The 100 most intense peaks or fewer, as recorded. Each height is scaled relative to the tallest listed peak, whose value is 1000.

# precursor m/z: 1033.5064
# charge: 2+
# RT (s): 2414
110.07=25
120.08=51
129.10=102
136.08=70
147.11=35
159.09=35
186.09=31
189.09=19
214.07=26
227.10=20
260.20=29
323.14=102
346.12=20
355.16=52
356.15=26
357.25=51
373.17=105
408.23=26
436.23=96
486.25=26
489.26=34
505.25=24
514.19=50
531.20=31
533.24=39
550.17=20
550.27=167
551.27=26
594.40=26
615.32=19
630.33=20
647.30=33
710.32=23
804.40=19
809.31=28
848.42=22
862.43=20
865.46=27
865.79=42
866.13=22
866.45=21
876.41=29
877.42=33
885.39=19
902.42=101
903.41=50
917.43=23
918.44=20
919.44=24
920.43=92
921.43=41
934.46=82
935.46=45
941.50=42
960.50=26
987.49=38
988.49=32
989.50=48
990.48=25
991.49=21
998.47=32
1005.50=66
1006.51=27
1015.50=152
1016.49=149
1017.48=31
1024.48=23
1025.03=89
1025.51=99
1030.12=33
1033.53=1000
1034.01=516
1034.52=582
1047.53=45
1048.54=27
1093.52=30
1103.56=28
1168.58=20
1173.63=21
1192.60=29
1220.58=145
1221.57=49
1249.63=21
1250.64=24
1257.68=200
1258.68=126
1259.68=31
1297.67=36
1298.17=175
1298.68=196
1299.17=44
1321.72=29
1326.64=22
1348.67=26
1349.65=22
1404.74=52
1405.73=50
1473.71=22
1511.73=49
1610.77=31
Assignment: NADTEMFPIIGPTAEANFK, probability 90%
Mods: none
Elemental formula: C92H140N22O30S
Explained intensity: 14%
Bond coverage: 9 of 18
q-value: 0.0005
Protein match: Aldose 1-epimerase (Celly_2206, F0RFQ2)
Precursor neutral mass: 2064.998 Da
Marked peaks: F immonium 120.08, y1-H2O 129.10, y1 147.11, b2 186.09, y3 408.23, b5 531.20, b7 809.31, y8 877.42, y9-NH3 917.43, y9-NH3 isotope 918.44, y9 934.46, y9 isotope 935.46, p-H2O 2+ 1024.48, y10 1047.53, y12 1257.68, y12 isotope 1258.68, y12 2nd isotope 1259.68, y13 1404.74

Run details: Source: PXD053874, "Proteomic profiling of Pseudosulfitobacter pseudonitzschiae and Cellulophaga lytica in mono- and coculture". The study's record names Cellulophaga lytica and Pseudosulfitobacter pseudonitzschiae. Conditions of this sample: material: cells from agar colonies; medium: RMAR agar (1.2% agar). Digestion of the proteins employed trypsin. Mass spectrometer Orbitrap Exploris 480, fragmentation HCD.